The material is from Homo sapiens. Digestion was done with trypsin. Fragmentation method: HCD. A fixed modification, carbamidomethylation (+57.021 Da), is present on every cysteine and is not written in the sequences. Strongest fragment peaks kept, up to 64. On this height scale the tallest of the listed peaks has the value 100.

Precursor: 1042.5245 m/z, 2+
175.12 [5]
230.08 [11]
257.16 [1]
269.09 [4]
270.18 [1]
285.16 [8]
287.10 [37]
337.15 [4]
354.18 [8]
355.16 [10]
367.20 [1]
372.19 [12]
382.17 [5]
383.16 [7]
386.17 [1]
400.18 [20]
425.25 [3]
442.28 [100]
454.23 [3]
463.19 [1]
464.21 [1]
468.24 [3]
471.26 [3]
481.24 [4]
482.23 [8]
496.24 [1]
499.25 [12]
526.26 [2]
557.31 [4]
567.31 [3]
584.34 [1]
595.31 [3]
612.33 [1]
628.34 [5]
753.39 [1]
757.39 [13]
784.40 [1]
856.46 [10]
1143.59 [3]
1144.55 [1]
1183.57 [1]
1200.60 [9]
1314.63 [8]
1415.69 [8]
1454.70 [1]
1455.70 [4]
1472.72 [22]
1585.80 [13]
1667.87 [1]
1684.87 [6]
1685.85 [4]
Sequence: DNGIVLGTNGTWVEADPGLR
Conf.: 0.98
Mods: none; Mass error: +0.5 ppm; Bond coverage: 15 of 19; Protein match: Carbohydrate sulfotransferase 6 (CHST6, Q9GZX3); Species: Homo sapiens
Peak labels:
175.12: y1 +R
442.28: y4 +PGL
557.31: y5 +D
628.34: y6 +A
757.39: y7 +E
856.46: y8 +V
1143.59: y10 +TW
1200.60: y11 +G
1314.63: y12 +N
1415.69: y13 +T
1472.72: y14 +G
1585.80: y15 +L
1684.87: y16 +V
230.08: b2 +DN
287.10: b3 +G
400.18: b4 +I
499.25: b5 +V
612.33: b6 +L
425.25: y4-NH3
1183.57: y11-NH3
1454.70: y14-H2O
1455.70: y14-NH3
784.40: y15-H2O++
269.09: b3-H2O
382.17: b4-H2O
383.16: b4-NH3
481.24: b5-H2O
482.23: b5-NH3
595.31: b6-NH3
753.39: b8-NH3
372.19: a4
471.26: a5
584.34: a6
270.18: internal GIV
285.16: internal NGI